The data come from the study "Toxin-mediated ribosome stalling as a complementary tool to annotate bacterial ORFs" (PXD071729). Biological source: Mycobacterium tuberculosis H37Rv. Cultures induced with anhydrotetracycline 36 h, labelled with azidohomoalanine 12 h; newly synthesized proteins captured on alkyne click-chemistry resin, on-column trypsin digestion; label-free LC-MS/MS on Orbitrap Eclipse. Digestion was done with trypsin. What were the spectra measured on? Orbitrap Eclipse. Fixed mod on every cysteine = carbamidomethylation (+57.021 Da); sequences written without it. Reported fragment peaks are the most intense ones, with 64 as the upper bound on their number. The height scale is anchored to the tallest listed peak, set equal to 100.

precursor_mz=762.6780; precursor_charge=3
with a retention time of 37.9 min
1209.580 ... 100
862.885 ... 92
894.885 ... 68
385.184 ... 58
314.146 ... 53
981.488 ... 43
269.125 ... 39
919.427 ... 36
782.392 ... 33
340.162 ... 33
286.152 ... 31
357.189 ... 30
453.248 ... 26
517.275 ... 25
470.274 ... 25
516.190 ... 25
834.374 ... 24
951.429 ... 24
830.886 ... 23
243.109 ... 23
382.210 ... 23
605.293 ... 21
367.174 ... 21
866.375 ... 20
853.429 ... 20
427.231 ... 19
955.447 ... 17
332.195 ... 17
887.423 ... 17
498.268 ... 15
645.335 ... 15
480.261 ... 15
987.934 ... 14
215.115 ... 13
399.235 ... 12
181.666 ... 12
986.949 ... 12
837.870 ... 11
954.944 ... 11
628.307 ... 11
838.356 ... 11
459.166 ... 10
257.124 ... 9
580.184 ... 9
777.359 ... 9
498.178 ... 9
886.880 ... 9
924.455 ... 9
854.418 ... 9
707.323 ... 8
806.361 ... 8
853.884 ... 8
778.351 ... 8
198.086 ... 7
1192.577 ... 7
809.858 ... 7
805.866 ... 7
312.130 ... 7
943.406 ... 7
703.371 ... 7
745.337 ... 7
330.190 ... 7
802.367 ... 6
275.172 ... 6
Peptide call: AGGGAALGGGGM[+15.9949]GM[+15.9949]PMGAAHQGQGGAK [confident, 99%]
Mods: oxidation on M12 and oxidation on M14 | Formula: C90H148N32O32S3 | Matched intensity: 70% | Source protein: ESX-1 secretion-associated protein EspB (espB, P9WJD9) | Position in protein: 399-425 | Taxon: Mycobacterium tuberculosis | Measured neutral mass: 2285.012 Da | Order not fixed by the main ion series: A1-G4, G10-M12, G13-M14, P15-M16, G17-A18, G22-Q23, G25-K27
Peak identities:
y13+	1209.580
y20-CH4SO++	862.885
y20++	894.885
b6+	385.184
b5+	314.146
y11+	981.488
y21-CH4SO++	919.427
y8+	782.392
a5+	286.152
a6+	357.189
y6+	517.275
a7+	470.274
y19-CH4SO++	834.374
y21++	951.429
b4+	243.109
y13++	605.293
b6-H2O+	367.174
y19++	866.375
y9+	853.429
y22-CH4SO++ M+1	955.447
y4+	332.195
b7+	498.268
y7+	645.335
b7-H2O+	480.261
a4+	215.115
y22++	986.949
y18++	837.870
y22-CH4SO++	954.944
y7-NH3+	628.307
int. GGAA	257.124
y15++	707.323
y18-CH4SO++ M+1	806.361
y18-CH4SO++	805.866
y3+	275.172